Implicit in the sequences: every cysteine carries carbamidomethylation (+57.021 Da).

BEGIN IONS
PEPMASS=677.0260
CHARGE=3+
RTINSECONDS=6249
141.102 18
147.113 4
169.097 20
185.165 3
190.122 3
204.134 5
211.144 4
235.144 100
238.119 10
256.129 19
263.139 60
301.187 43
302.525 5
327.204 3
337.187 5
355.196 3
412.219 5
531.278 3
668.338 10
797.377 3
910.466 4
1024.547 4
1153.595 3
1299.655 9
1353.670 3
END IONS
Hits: {"YVLPASVFEILEHTEPGK": "99%"}
Modified residues: none | Elemental formula: C95H145N21O28 | Calculated monoisotopic mass: 2028.0568 Da | Share of listed intensity explained: 92% | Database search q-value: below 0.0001
Peak assignments:
- 141.102: PA-CO internal
- 147.113: y1
- 169.097: PA internal
- 204.134: y2
- 211.144: LP internal
- 235.144: a2
- 238.119: PAS-H2O internal
- 256.129: PAS internal
- 263.139: b2
- 301.187: y3
- 355.196: PASV internal
- 412.219: y4-H2O
- 531.278: y5
- 668.338: y6
- 797.377: y7
- 910.466: y8
- 1299.655: y11

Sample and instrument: The sample comes from Microbacterium sp. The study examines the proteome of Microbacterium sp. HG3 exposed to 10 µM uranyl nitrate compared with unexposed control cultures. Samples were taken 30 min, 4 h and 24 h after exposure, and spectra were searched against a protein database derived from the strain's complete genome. Experimental condition: strain: HG3. The sample was digested using trypsin. Mass spectrometer: Q Exactive HF.